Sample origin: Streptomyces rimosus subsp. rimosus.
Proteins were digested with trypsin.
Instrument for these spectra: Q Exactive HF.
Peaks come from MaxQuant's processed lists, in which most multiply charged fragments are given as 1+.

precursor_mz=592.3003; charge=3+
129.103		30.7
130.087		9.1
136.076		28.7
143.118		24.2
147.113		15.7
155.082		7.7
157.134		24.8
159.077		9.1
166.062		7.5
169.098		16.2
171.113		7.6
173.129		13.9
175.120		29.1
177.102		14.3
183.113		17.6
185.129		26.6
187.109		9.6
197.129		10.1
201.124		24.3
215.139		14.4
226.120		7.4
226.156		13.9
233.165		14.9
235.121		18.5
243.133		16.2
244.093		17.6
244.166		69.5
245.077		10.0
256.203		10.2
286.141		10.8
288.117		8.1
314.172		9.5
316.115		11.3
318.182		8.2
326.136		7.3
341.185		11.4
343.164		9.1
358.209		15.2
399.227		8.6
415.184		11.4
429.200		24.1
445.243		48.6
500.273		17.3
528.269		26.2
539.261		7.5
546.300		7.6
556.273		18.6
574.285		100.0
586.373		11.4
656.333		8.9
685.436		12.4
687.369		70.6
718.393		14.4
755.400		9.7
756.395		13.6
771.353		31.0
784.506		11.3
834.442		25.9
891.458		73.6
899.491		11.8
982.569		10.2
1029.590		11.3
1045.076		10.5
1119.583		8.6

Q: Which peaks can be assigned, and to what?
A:
  574.285 y5
  891.458 y8
  687.369 y6
  244.166 y2
  445.243 y4
  771.353 b7
  129.103 y1-H2O
  185.129 b2
  528.269 b5
  834.442 y7
  157.134 a2
  143.118 internal LG-CO
  429.200 b4
  556.273 y5-H2O
  244.093 internal QD
  500.273 a5
  243.133 internal IE
  147.113 y1
  358.209 y3
  215.139 internal IE-CO
  226.156 y2-H2O
  415.184 internal AEDV
  341.185 y3-NH3
  316.115 internal AED
  286.141 internal DLG
  245.077 internal ED
  314.172 b3
  343.164 internal DVQ
  130.087 y1-NH3
  656.333 b6
  1119.583 y10
  318.182 internal LGF
  171.113 internal LG

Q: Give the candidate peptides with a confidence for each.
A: LAEDVQDLGFIESNPK (0.99)

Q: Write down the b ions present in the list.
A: b2, b3, b4, b5, b6 and b7.